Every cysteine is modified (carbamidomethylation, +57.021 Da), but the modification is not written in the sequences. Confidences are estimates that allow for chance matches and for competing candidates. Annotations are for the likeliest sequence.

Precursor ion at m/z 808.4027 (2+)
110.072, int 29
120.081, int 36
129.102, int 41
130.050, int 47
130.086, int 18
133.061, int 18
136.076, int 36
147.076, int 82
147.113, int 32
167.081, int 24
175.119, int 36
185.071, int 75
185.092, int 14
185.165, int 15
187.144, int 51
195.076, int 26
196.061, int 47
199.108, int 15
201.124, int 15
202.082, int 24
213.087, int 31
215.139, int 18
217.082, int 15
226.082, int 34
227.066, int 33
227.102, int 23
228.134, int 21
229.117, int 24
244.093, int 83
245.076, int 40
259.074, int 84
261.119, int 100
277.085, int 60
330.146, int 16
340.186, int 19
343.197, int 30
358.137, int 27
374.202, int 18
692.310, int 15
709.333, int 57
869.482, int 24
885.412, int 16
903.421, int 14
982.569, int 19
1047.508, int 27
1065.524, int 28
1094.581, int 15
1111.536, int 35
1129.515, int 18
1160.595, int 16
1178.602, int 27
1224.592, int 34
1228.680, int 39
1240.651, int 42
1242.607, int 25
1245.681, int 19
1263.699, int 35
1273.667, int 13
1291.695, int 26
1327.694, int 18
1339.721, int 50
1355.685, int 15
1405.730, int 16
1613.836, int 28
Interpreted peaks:
| m/z | ion |
|---|---|
| 147.076 | y1 +Q |
| 261.119 | y2 +N |
| 374.202 | y3 +I |
| 869.482 | y7 |
| 982.569 | y8 +L |
| 1240.651 | y10 +EE |
| 1339.721 | y11 +V |
| 277.085 | b2 +EM(ox) |
| 903.421 | b7 |
| 1129.515 | b9 +PE |
| 1242.607 | b10 +I |
| 1355.685 | b11 +I |
| 130.050 | y1-NH3 |
| 244.093 | y2-NH3 |
| 1094.581 | y9-NH3 |
| 213.087 | b2-CH4SO |
| 259.074 | b2-H2O |
| 885.412 | b7-H2O |
| 1065.524 | b9-CH4SO |
| 1178.602 | b10-CH4SO |
| 1224.592 | b10-H2O |
| 1291.695 | b11-CH4SO |
| 1405.730 | b12-CH4SO |
| 1327.694 | a11 |
| 340.186 | int PEI |
First choice: EM(ox)VEELRPEIINQ (0.99)
PTMs: oxidation on M2 | Calculated mass: 1614.7923 Da | Precursor mass error: -0.9 ppm | Explained intensity: 45% | Protein: Small ribosomal subunit protein RACK1 (LOC118272196, A0A2H1WAA4) | Location: 265-277 | Neutral mass: 1614.791 Da

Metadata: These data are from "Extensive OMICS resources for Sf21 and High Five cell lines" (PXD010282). The study covers Spodoptera frugiperda and Trichoplusia ni. The sample: strain: Sf21; material: cells; extract: tryptic peptides, high pH reversed-phase prefractionated; method: MaxQuant Andromeda peak list, HCD FTMS. Proteolysis: trypsin. Fragment m/z values are singly charged equivalents where a charge could be assigned, and as recorded otherwise.